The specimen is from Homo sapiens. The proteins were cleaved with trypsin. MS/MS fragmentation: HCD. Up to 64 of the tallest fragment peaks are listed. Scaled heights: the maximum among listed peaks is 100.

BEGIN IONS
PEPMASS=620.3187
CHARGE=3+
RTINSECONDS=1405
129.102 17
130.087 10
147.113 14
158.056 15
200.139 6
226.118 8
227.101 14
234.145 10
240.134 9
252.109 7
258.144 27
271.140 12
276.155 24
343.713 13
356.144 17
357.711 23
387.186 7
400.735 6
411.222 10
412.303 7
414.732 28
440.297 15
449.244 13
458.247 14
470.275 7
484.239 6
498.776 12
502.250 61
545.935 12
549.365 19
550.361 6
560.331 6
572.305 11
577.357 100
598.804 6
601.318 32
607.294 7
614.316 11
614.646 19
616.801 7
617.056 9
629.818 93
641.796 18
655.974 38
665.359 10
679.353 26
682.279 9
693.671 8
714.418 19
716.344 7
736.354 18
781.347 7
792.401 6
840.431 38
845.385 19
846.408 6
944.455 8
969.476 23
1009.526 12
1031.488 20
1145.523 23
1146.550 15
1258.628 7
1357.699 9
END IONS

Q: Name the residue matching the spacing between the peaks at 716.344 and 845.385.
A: The residue mass of glutamate (E) is 129.043, which matches the gap of 129.041.

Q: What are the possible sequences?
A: RIAVHHNSVEDVPEEK
Match confidence: 0.99

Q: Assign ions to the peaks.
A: y1 at 147.113 | y2 at 276.155 | y4 at 502.250 | y5 at 601.318 | y6 at 716.344 | y7 at 845.385 | y8 at 944.455 | y9 at 1031.488 | y10 at 1145.523 | y11++ at 641.796 | b4 at 440.297 | b5 at 577.357 | b6 at 714.418 | b6++ at 357.711 | b7++ at 414.732 | b8++ at 458.247 | b10++ at 572.305 | b11 at 1258.628 | b11++ at 629.818 | b12 at 1357.699 | b12++ at 679.353 | b14++ at 792.401 | y1-H2O at 129.102 | y1-NH3 at 130.087 | y2-H2O at 258.144 | y3-H2O at 387.186 | y4-H2O at 484.239 | b5-NH3 at 560.331 | b8-H2O++ at 449.244 | b9-H2O++ at 498.776 | a4 at 412.303 | a5 at 549.365 | parent-H2O+++ at 614.316 | parent-NH3+++ at 614.646 | int PE at 227.101 | int HN at 252.109 | int PEE at 356.144

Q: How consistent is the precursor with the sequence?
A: With a calculated m/z of 620.3184, the error comes to +0.5 ppm.

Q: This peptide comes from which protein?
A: Zinc fingers and homeoboxes protein 1 (ZHX1, Q9UKY1), residues 195 to 210.

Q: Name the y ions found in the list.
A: y1, y2, y4, y5, y6, y7, y8, y9, y10 and y11.

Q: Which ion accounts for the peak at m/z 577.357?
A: mz=577.357; ion=b5; description=the first 5 residues (RIAVH), charge 1+